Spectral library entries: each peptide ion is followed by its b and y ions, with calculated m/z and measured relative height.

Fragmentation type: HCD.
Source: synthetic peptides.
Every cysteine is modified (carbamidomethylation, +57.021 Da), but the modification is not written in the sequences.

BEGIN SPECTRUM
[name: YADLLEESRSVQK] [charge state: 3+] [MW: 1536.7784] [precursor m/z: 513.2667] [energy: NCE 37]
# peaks
147.113 = 273 <y1>
235.108 = 351 <b2>
275.171 = 104 <y2>
350.135 = 325 <b3>
352.706 = 26 <y6^2+>
417.227 = 26 <y7^2+>
461.272 = 65 <y4>
481.749 = 156 <y8^2+>
538.291 = 428 <y9^2+>
576.303 = 52 <b5>
594.833 = 182 <y10^2+>
617.373 = 26 <y5>
652.346 = 221 <y11^2+>
687.865 = 208 <y12^2+>
704.405 = 338 <y6>
833.448 = 584 <y7>
962.490 = 1000 <y8>
1075.574 = 428 <y9>
END SPECTRUM

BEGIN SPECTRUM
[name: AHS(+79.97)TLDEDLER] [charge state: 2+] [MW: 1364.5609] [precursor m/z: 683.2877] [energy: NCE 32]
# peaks
175.119 = 180 <y1>
209.103 = 1000 <b2>
304.162 = 30 <y2>
376.102 = 40 <b3>
417.246 = 230 <y3>
532.273 = 50 <y4>
647.769 = 240 <y10^2+>
661.315 = 240 <y5>
705.260 = 40 <b6>
776.342 = 250 <y6>
889.426 = 180 <y7>
990.474 = 460 <y8>
1157.472 = 170 <y9>
END SPECTRUM

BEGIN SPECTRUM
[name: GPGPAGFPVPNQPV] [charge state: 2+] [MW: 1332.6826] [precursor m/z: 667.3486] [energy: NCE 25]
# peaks
118.086 = 20 <y1>
212.103 = 40 <b3>
215.139 = 1000 <y2>
343.198 = 50 <y3>
380.193 = 50 <b5>
437.214 = 50 <b6>
554.293 = 410 <y5>
584.283 = 110 <b7>
681.336 = 10 <b8>
750.414 = 60 <y7>
780.404 = 650 <b9>
897.483 = 10 <y8>
954.504 = 10 <y9>
991.500 = 60 <b11>
1119.558 = 420 <b12>
END SPECTRUM

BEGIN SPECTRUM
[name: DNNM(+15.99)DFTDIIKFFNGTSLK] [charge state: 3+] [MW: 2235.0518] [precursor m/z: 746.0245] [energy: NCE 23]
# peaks
147.113 = 49 <y1>
230.077 = 469 <b2>
344.120 = 148 <b3>
347.229 = 37 <y3>
457.243 = 37 <y8^2+>
491.155 = 234 <b4>
505.298 = 74 <y5>
521.290 = 346 <y9^2+>
577.832 = 160 <y10^2+>
606.182 = 62 <b5>
619.341 = 173 <y6>
634.374 = 160 <y11^2+>
691.888 = 198 <y12^2+>
735.832 = 12 <b12^2+>
742.411 = 555 <y13^2+>
753.251 = 37 <b6>
766.409 = 198 <y7>
815.946 = 494 <y14^2+>
854.299 = 12 <b7>
873.459 = 1000 <y15^2+>
913.478 = 247 <y8>
946.977 = 543 <y16^2+>
1003.998 = 703 <y17^2+>
1041.573 = 62 <y9>
1082.410 = 37 <b9>
1195.494 = 49 <b10>
END SPECTRUM

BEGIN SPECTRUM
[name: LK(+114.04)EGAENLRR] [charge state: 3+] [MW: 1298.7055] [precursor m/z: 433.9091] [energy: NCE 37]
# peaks
175.119 = 260 <y1>
243.140 = 30 <b3^2+>
279.677 = 130 <y4^2+>
344.198 = 70 <y5^2+>
379.717 = 40 <y6^2+>
408.228 = 620 <y7^2+>
472.749 = 1000 <y8^2+>
558.347 = 30 <y4>
593.818 = 430 <y9^2+>
742.373 = 20 <b6>
815.448 = 30 <y7>
944.491 = 40 <y8>
END SPECTRUM

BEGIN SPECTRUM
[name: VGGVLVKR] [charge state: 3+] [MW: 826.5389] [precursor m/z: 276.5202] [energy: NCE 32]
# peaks
157.097 = 40 <b2>
175.119 = 740 <y1>
214.119 = 220 <b3>
258.187 = 130 <y4^2+>
303.214 = 350 <y2>
307.721 = 30 <y5^2+>
313.187 = 10 <b4>
336.232 = 10 <y6^2+>
364.742 = 20 <y7^2+>
402.282 = 790 <y3>
515.366 = 1000 <y4>
525.340 = 20 <b6>
614.435 = 70 <y5>
END SPECTRUM

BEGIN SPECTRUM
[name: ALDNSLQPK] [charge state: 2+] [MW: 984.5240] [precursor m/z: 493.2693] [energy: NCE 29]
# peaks
147.113 = 30 <y1>
185.128 = 330 <b2>
244.166 = 460 <y2>
300.155 = 80 <b3>
372.224 = 60 <y3>
457.751 = 30 <y8^2+>
485.308 = 80 <y4>
501.230 = 20 <b5>
572.340 = 130 <y5>
686.383 = 230 <y6>
801.410 = 1000 <y7>
914.494 = 30 <y8>
END SPECTRUM

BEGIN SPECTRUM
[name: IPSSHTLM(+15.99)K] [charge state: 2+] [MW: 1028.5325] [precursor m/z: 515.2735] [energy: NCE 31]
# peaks
147.113 = 40 <y1>
211.144 = 40 <b2>
294.148 = 20 <y2>
366.689 = 10 <y6^2+>
407.232 = 20 <y3>
410.205 = 40 <y7^2+>
458.731 = 1000 <y8^2+>
508.280 = 30 <y4>
623.315 = 20 <b6>
645.339 = 20 <y5>
732.371 = 40 <y6>
819.403 = 160 <y7>
916.456 = 130 <y8>
END SPECTRUM

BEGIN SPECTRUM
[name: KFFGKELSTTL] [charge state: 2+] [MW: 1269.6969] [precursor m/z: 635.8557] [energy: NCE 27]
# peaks
132.102 = 105 <y1>
233.150 = 860 <y2>
276.171 = 456 <b2>
334.197 = 123 <y3>
421.229 = 70 <y4>
423.239 = 246 <b3>
425.745 = 35 <b7^2+>
469.261 = 53 <b8^2+>
480.261 = 70 <b4>
519.785 = 211 <b9^2+>
534.313 = 70 <y5>
570.308 = 614 <b10^2+>
571.808 = 35 <y10^2+>
608.355 = 193 <b5>
663.356 = 70 <y6>
737.398 = 88 <b6>
791.451 = 53 <y7>
848.472 = 316 <y8>
850.482 = 351 <b7>
937.514 = 298 <b8>
995.541 = 1000 <y9>
1038.562 = 491 <b9>
1139.609 = 88 <b10>
1142.609 = 860 <y10>
END SPECTRUM

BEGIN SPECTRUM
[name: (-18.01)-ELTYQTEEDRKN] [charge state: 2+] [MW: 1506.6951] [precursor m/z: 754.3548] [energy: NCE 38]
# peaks
133.061 = 60 <y1>
225.123 = 150 <b2>
261.156 = 120 <y2>
326.171 = 690 <b3>
417.257 = 470 <y3>
446.212 = 40 <y7^2+>
489.234 = 100 <b4>
510.241 = 30 <y8^2+>
532.284 = 320 <y4>
591.773 = 30 <y9^2+>
642.297 = 20 <y10^2+>
661.326 = 350 <y5>
718.341 = 30 <b6>
790.369 = 410 <y6>
847.383 = 60 <b7>
891.417 = 1000 <y7>
1019.475 = 350 <y8>
1182.539 = 120 <y9>
1283.586 = 20 <y10>
1375.649 = 10 <b11>
END SPECTRUM

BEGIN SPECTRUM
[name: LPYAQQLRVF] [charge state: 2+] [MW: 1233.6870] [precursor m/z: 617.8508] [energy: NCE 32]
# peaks
166.086 = 90 <y1>
211.144 = 200 <b2>
265.155 = 30 <y2>
374.207 = 70 <b3>
421.256 = 120 <y3>
445.245 = 70 <b4>
485.777 = 70 <b8^2+>
512.782 = 30 <y8^2+>
534.340 = 140 <y4>
561.309 = 1000 <y9^2+>
573.303 = 20 <b5>
662.398 = 210 <y5>
701.362 = 50 <b6>
790.457 = 380 <y6>
861.494 = 830 <y7>
1024.557 = 790 <y8>
1121.610 = 180 <y9>
END SPECTRUM

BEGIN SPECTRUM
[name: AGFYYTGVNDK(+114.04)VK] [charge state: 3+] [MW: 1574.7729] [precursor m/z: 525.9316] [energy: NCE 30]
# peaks
129.066 = 130 <b2>
147.113 = 160 <y1>
246.181 = 130 <y2>
276.134 = 210 <b3>
302.177 = 10 <y4^2+>
359.198 = 60 <y5^2+>
408.732 = 50 <y6^2+>
437.243 = 30 <y7^2+>
439.198 = 70 <b4>
487.767 = 170 <y8^2+>
488.319 = 160 <y3>
569.299 = 120 <y9^2+>
602.261 = 50 <b5>
603.346 = 340 <y4>
650.830 = 80 <y10^2+>
715.341 = 30 <b12^2+>
717.389 = 1000 <y5>
752.875 = 20 <y12^2+>
760.330 = 80 <b7>
816.457 = 160 <y6>
873.479 = 600 <y7>
974.527 = 550 <y8>
1137.590 = 160 <y9>
1300.653 = 10 <y10>
END SPECTRUM

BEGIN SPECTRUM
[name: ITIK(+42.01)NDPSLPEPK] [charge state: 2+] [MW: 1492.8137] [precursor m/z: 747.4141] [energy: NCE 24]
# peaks
215.139 = 200 <b2>
244.166 = 420 <y2>
328.223 = 10 <b3>
373.208 = 20 <y3>
470.261 = 800 <y4>
498.329 = 230 <b4>
583.345 = 60 <y5>
583.806 = 370 <y10^2+>
612.372 = 80 <b5>
640.348 = 1000 <y11^2+>
670.377 = 40 <y6>
690.872 = 280 <y12^2+>
727.398 = 250 <b6>
767.430 = 750 <y7>
882.457 = 290 <y8>
911.483 = 50 <b8>
996.500 = 810 <y9>
1024.567 = 220 <b9>
1166.605 = 540 <y10>
1250.663 = 100 <b11>
1279.689 = 190 <y11>
1380.737 = 20 <y12>
END SPECTRUM

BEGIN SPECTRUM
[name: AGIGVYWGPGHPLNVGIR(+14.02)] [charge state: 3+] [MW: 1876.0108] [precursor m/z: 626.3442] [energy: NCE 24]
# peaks
189.135 = 10 <y1>
242.150 = 50 <b3>
299.171 = 90 <b4>
391.748 = 30 <y7^2+>
398.240 = 110 <b5>
460.277 = 20 <y8^2+>
537.314 = 150 <y10^2+>
561.303 = 60 <b6>
565.825 = 470 <y11^2+>
572.352 = 10 <y5>
658.865 = 520 <y12^2+>
740.396 = 1000 <y13^2+>
747.382 = 40 <b7>
782.488 = 100 <y7>
789.931 = 190 <y14^2+>
804.404 = 20 <b8>
818.441 = 770 <y15^2+>
874.983 = 20 <y16^2+>
903.494 = 20 <y17^2+>
1073.621 = 10 <y10>
1130.643 = 20 <y11>
END SPECTRUM